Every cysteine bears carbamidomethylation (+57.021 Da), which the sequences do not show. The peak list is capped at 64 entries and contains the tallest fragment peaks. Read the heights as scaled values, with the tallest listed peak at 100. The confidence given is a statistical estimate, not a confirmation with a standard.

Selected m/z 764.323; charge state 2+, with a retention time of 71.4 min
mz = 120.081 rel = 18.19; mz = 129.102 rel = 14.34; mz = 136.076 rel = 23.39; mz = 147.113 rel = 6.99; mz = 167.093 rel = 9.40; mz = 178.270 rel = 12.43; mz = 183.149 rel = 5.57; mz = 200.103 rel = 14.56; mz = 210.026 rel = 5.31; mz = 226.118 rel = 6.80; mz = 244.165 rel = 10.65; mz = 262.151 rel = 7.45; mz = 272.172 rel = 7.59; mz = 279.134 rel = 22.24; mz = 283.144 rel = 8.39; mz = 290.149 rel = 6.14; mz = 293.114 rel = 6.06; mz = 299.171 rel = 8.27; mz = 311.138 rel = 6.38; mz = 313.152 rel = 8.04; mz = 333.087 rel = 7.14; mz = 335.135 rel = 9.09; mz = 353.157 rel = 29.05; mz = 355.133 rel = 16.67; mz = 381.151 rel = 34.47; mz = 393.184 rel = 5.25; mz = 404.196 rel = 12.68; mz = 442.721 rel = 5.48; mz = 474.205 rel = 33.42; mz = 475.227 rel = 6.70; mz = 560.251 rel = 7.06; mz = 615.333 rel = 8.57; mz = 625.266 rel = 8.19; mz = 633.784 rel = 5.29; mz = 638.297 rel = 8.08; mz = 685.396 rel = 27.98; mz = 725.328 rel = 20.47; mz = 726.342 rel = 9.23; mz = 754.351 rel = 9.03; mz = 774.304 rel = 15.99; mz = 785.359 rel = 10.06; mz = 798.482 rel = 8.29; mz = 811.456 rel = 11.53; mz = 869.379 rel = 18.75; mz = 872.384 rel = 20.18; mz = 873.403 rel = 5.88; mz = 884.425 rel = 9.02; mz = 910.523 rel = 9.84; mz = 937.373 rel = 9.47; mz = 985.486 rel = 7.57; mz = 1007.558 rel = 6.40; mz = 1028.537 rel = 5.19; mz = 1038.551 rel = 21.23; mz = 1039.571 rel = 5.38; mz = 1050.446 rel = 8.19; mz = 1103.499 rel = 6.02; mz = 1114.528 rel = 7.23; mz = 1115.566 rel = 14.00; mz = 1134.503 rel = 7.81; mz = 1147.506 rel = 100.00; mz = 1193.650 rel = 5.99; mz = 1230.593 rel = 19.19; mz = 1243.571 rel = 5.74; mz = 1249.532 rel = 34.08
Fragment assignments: -
Sequences that fit: unassigned
Measured neutral mass: 1526.631 Da

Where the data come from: The origin of the sample is Mus musculus. Conditions of this sample: material: kidney; time: adult; extract: 80S ribosome (monosome) proteins. The digesting enzyme was trypsin. Acquisition: HCD on Orbitrap Fusion Lumos.